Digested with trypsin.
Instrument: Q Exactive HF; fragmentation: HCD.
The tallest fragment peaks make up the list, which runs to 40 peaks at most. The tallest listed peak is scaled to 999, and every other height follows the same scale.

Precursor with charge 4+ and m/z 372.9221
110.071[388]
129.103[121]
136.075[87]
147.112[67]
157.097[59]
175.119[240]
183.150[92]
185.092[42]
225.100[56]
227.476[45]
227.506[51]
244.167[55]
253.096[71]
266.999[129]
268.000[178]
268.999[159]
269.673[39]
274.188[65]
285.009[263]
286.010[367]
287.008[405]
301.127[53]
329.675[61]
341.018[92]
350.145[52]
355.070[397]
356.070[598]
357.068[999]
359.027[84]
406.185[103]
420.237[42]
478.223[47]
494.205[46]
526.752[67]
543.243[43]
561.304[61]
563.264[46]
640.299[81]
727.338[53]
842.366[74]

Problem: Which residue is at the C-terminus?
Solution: R, that is, arginine.

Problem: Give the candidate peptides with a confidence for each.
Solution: SPDHPLDSPHAC(+57.02)R [confident, 99%]

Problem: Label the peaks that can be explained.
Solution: 110.071 = immonium H, 157.097 = a(2)+, 175.119 = y(1)+, 185.092 = b(2)+, 350.145 = internal-PDH, 406.185 = y(3)+, 478.223 = y(8)++, 526.752 = y(9)++, 543.243 = y(4)+, 640.299 = y(5)+, 727.338 = y(6)+, 842.366 = y(7)+

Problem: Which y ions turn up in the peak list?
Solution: y1, y3, y4, y5, y6, y7, y8 and y9.

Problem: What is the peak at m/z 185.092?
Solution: Identity of m/z 185.092: b(2)+ - the first 2 residues (SP), charge 1+.